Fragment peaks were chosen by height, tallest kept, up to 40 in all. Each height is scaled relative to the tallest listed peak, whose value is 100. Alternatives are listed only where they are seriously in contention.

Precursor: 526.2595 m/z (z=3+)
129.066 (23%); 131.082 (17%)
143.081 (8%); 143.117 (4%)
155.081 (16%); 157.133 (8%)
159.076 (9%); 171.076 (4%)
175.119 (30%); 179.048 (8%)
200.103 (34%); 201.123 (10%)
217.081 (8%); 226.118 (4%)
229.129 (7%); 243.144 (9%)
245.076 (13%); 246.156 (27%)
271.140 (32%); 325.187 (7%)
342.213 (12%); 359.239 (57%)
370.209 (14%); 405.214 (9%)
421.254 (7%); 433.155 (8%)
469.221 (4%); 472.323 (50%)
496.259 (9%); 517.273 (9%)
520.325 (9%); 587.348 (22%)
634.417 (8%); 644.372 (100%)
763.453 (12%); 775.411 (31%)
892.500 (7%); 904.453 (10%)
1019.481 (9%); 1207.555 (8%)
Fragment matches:
644.372  y6
359.239  y3
472.323  y4
200.103  b3
271.140  b4
775.411  y7
175.119  y1
246.156  y2
129.066  b2
587.348  y5
370.209  b5
245.076  int. DE
342.213  y3-NH3
904.453  y8
1019.481  y9
243.144  a4
217.081  int. TD
1207.555  y11
433.155  int. STDE
143.081  int. AA
229.129  y2-NH3
Possible identities: {"GAAAVSTDEMGDIIAR": 0.99}
Elemental formula: C64H109N19O25S | Calculated monoisotopic mass: 1575.7563 Da | Precursor mass error: +0.3 ppm | Intensity explained: 76% | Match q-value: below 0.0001 | Neutral mass: 1575.757 Da

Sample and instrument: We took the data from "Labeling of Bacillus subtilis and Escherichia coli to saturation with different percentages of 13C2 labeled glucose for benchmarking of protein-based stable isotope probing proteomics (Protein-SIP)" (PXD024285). The study's record names Escherichia coli and Bacillus subtilis subsp. subtilis 6051-HGW. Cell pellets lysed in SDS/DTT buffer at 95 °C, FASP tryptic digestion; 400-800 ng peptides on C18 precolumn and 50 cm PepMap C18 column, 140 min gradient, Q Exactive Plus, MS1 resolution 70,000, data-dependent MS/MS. Sample details: strain: K12; material: cells; medium: M9 minimal medium with glucose; treatment: glucose-2-13C labeling; dose: 0% 13C2 glucose (natural abundance). The enzyme used for digestion was trypsin. Measured on Q Exactive Plus (HCD).